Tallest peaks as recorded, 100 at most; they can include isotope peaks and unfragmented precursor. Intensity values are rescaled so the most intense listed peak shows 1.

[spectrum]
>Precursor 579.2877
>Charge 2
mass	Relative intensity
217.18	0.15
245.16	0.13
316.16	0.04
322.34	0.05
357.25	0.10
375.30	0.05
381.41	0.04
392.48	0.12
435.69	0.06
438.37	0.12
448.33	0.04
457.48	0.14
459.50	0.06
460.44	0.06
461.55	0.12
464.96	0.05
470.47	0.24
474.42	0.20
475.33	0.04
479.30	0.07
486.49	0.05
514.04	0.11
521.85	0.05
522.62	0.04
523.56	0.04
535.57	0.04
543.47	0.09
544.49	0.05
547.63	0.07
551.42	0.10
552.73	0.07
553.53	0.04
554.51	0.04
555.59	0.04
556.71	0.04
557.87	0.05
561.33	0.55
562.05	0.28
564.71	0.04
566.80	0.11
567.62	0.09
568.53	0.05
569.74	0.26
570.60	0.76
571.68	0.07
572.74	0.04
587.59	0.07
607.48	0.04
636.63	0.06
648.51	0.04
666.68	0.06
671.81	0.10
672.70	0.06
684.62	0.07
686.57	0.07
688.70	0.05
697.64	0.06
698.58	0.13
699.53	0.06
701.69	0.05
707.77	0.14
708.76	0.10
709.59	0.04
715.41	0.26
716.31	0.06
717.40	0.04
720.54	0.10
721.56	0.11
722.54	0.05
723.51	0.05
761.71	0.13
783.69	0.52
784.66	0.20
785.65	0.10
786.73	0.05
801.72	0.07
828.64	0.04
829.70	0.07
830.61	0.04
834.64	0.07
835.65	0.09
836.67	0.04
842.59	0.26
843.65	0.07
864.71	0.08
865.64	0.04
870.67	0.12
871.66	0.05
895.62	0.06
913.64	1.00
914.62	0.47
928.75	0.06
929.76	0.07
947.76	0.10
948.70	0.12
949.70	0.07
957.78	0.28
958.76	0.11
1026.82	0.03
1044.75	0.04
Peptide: MIAGSFIGSM[+15.9949]K (prob. 0.99)
PTMs: oxidation on M10
Elemental formula: C50H84N12O15S2
Precursor mass error: -1.0 ppm
Matched intensity: 33%
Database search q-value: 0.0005
Organism: Selaginella moellendorffii
Fragment ions:
ion	m/z
y9	913.64
parent-H2O++	570.60
y9 isotope	914.62
y8	842.59
y9++	457.48
y6	698.58
b2	245.16
y4	438.37
y10++	514.04
y5	551.42
b7	720.54
b9	864.71
y8 isotope	843.65
b5	460.44
y6 isotope	699.53
y9-H2O	895.62
b6	607.48
b9 isotope	865.64
y3	381.41

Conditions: Source species: Selaginella moellendorffii. The digest was prepared with trypsin. Instrument used: Orbitrap Fusion Lumos. Expect fragment mass errors of up to 0.5 m/z.